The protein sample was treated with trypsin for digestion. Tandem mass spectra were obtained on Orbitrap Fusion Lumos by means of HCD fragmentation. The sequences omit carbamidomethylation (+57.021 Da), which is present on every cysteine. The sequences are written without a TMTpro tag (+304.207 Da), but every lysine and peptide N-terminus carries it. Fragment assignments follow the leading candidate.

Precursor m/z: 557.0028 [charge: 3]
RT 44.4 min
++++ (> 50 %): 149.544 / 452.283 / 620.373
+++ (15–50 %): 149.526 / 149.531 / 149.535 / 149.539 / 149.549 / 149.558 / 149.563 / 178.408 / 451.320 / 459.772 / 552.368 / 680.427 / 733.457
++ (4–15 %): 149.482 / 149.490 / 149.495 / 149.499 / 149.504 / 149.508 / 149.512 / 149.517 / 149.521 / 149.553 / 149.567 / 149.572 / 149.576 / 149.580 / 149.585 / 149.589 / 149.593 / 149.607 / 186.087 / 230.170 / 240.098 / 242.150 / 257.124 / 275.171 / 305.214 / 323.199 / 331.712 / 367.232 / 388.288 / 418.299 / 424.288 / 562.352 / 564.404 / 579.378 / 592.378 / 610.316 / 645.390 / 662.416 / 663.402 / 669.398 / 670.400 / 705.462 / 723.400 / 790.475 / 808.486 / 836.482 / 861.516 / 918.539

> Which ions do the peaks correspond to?
451.320 y1
552.368 y2
680.427 y3
808.486 y5
452.283 b1
620.373 b3
733.457 b4
861.516 b5
918.539 b6
662.416 y3-H2O
663.402 y3-NH3
331.712 y3-H2O^2
367.232 y4-H2O^2
790.475 y5-H2O
459.772 y6-H2O^2
424.288 a1
592.378 a3
705.462 a4
186.087 internal QG
242.150 internal LQ
257.124 internal QGA
305.214 tag ion

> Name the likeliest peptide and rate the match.
  FPALQGAQTK [0.99]